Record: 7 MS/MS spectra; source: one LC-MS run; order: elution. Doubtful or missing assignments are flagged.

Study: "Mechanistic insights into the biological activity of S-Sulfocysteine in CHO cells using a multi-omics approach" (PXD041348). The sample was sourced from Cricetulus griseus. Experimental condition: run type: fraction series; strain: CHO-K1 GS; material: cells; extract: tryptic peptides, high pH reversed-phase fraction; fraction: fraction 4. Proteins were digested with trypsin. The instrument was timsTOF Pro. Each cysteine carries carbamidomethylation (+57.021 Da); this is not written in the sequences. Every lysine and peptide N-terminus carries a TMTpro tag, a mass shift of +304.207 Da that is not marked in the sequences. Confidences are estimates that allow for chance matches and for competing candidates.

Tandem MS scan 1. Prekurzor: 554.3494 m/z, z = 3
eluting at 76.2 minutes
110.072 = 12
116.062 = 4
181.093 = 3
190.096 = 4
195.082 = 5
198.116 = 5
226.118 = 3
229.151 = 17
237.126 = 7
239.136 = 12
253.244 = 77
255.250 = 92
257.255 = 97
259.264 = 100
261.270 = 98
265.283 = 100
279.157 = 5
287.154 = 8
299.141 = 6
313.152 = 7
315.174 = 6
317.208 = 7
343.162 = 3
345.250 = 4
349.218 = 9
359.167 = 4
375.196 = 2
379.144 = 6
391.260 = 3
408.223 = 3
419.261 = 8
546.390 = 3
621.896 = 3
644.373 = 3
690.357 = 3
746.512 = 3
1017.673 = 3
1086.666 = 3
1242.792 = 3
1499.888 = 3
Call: NPQSILKPR
How sure: moderate
Ion assignments: a1 = 391.260, b1 = 419.261, y8²⁺ = 621.896, b3 = 644.373, y6 = 1017.673, y8 = 1242.792

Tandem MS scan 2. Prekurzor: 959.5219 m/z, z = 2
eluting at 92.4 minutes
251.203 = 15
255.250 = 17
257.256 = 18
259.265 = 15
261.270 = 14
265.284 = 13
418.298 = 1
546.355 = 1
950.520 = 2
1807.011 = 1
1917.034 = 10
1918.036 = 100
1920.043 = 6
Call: LQGSIGMGTCASK
How sure: weak
Ion assignments: b1 = 418.298, b2 = 546.355, prec-H2O²⁺ = 950.520, prec = 1918.036

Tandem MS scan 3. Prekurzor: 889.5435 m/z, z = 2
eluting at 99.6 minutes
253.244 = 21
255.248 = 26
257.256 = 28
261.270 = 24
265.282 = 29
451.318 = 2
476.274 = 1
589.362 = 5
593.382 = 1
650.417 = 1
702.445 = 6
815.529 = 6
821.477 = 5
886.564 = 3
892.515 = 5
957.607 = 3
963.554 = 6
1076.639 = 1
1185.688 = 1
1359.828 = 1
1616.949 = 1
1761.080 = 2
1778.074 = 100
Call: NGLLIAAGGGGAAK
How sure: very strong
Chemical formula: C66[13C]14H138N18[15N]4O22
Monoisotopic mass: 1777.0707 Da
Cleavages seen: 10 of 13
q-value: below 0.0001
Order taken from the database: none
Ion assignments: y1 = 451.318, b2 = 476.274, b3 = 589.362, y4 = 650.417, b4 = 702.445, b5 = 815.529, y7 = 821.477, b6 = 886.564, y8 = 892.515, b7 = 957.607, y9 = 963.554, y10 = 1076.639, b11 = 1185.688, y13 = 1359.828, prec = 1778.074

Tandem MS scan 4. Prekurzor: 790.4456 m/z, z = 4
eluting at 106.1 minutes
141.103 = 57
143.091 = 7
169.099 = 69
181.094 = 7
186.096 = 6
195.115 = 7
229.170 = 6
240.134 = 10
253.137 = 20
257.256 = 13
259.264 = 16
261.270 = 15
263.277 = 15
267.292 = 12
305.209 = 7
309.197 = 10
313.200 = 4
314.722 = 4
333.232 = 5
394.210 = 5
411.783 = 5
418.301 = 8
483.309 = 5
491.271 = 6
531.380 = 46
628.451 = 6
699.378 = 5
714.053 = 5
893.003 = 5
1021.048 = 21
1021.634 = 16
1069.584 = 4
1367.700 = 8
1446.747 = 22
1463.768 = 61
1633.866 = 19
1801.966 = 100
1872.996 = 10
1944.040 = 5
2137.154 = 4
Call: LLPPPAAGPPAAPAAVPPAAGQSRPTAPASR
How sure: strong
Chemical formula: C136[13C]7H233N39[15N]2O39
Monoisotopic mass: 3157.7685 Da
Cleavages seen: 10 of 30
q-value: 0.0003
Order taken from the database: P3-G8, P13-A14, A15-V16, P17-R24, P25-R31
Ion assignments: int PAA = 240.134, int PPAAG = 394.210, b1 = 418.301, b2 = 531.380, y7 = 699.378, y22²⁺ = 1021.048, b8 = 1021.634, y23²⁺ = 1069.584, y15-NH3 = 1446.747, y15 = 1463.768, y17 = 1633.866, y19 = 1801.966, y20 = 1872.996, y21 = 1944.040

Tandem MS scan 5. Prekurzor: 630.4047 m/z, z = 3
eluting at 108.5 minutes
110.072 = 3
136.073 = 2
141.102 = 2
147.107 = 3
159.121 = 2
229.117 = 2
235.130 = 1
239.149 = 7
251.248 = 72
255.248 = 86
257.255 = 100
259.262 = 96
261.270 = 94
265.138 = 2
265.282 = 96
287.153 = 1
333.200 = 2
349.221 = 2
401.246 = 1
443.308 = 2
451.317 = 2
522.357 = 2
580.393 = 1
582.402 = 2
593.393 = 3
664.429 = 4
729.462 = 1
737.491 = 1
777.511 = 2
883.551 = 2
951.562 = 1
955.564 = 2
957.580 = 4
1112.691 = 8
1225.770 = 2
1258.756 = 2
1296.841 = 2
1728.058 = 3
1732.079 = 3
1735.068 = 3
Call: KFIDIAAAK
How sure: strong
Chemical formula: C70[13C]21H152N14[15N]6O21
Monoisotopic mass: 1888.1968 Da
Cleavages seen: 5 of 8
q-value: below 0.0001
Order taken from the database: K1-D4
Ion assignments: y1 = 451.317, y2 = 522.357, y3 = 593.393, y4 = 664.429, y5 = 777.511, b4 = 1112.691, b5 = 1225.770

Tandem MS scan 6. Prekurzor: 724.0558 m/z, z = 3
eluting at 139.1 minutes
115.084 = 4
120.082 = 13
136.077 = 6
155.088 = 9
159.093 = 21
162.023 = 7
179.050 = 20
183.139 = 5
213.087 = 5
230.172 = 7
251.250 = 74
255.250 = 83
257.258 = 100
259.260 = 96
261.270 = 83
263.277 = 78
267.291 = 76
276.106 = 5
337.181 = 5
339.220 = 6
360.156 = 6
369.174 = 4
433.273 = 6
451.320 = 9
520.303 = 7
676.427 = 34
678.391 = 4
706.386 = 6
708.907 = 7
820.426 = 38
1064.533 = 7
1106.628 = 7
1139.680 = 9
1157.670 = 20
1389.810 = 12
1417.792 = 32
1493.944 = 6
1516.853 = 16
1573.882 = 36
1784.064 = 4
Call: QSWNPFPDFAPQK
How sure: very strong
Chemical formula: C90[13C]14H150N20[15N]4O26
Monoisotopic mass: 2169.1504 Da
Cleavages seen: 7 of 12
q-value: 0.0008
Order taken from the database: P5-F6, P7-A10, P11-Q12
Ion assignments: imm(F) = 120.082, imm(W) = 159.093, b1 = 433.273, y1 = 451.320, b2 = 520.303, y3 = 676.427, a3 = 678.391, b3 = 706.386, b4 = 820.426, b6 = 1064.533, y7 = 1106.628

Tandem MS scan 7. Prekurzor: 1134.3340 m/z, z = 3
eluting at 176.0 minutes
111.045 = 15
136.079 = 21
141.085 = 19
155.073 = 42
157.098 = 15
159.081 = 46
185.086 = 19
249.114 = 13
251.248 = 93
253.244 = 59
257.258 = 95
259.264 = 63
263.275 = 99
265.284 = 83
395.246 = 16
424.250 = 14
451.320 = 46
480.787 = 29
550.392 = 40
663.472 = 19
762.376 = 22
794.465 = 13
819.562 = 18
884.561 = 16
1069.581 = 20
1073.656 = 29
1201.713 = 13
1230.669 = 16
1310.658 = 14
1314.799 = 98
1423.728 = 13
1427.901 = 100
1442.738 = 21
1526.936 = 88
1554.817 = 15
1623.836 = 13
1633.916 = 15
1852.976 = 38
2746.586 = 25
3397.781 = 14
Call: ATQIELLQLLVQIASENNLGEGVIVK
How sure: strong
Chemical formula: C140[13C]14H264N34[15N]4O46
Monoisotopic mass: 3399.9838 Da
Cleavages seen: 10 of 25
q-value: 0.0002
Order taken from the database: A1-L7, Q12-I13, A14-E21, G22-V23
Ion assignments: y1 = 451.320, y2 = 550.392, y3 = 663.472, y5 = 819.562, b7 = 1073.656, b8 = 1201.713, b9 = 1314.799, b10 = 1427.901, b11 = 1526.936, y13 = 1633.916